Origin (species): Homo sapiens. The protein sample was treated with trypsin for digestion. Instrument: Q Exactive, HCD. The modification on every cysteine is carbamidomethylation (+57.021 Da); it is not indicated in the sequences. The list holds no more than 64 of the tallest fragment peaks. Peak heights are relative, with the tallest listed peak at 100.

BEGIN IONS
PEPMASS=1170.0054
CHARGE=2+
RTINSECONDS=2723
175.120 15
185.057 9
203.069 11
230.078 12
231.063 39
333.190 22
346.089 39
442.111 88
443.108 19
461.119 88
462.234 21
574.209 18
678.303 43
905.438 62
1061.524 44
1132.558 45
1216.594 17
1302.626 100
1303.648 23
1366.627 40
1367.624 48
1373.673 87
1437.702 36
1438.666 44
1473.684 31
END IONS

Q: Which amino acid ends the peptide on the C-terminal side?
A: Arginine (R)

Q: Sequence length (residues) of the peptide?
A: The peptide is 22 residues long.

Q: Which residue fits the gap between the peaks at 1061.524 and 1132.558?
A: That is a gap of 71.034, so it matches alanine (A) (residue mass 71.037).

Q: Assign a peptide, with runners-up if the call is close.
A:
1. DDDDINDVASM(+15.99)AGVNLSEESAR (99%)

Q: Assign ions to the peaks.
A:
  175.120 y1
  333.190 y3
  462.234 y4
  678.303 y6
  905.438 y8
  1061.524 y10
  1132.558 y11
  1366.627 y13
  231.063 b2
  346.089 b3
  461.119 b4
  574.209 b5
  1373.673 y14-CH4SO
  443.108 b4-H2O
  203.069 a2
  230.078 ND internal
  1367.624 y13 iso1

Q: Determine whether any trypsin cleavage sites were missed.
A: No site was missed.

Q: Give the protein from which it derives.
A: Transcription initiation factor TFIID subunit 4 (TAF4, O00268), residues 830 to 851.